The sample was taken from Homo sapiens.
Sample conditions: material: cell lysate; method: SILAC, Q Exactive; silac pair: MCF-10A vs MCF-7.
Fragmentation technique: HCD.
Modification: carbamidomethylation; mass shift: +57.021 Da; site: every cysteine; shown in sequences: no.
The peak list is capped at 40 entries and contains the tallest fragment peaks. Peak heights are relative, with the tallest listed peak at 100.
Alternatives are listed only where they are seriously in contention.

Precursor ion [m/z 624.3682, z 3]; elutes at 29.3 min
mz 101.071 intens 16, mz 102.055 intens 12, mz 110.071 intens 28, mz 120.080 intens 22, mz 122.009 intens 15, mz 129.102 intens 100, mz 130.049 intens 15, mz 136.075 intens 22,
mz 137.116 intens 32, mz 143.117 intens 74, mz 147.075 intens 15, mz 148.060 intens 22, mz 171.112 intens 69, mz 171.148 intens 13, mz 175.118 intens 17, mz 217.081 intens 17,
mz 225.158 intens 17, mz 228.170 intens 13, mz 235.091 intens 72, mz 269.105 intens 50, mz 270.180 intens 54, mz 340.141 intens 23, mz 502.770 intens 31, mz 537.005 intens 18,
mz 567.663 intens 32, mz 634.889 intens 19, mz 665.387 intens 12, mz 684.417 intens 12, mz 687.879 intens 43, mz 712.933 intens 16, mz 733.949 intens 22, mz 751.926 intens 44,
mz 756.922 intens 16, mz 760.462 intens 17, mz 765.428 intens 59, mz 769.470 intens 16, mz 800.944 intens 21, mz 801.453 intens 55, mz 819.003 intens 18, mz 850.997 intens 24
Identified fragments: {"148.060": "y1", "235.091": "y2", "502.770": "y9^2", "687.879": "y12^2", "751.926": "y13^2", "801.453": "y14^2", "850.997": "y15^2", "567.663": "y15^3", "171.112": "b2", "270.180": "b3", "712.933": "b13^2", "769.470": "b14^2", "819.003": "b15^2", "130.049": "y1-H2O", "217.081": "y2-H2O", "760.462": "b14-H2O^2", "143.117": "a2", "228.170": "VK internal", "102.055": "immonium E"}
What it could be:
* AVVVKKIETRDGKLVSE: firm
Molecular formula: C82H147N23O26
Calculated monoisotopic mass: 1870.0888 Da
Matched intensity: 54%
Bonds covered: 9 of 16
Protein: Keratin, type II cytoskeletal 8 (KRT8, P05787)
Protein positions: 460-476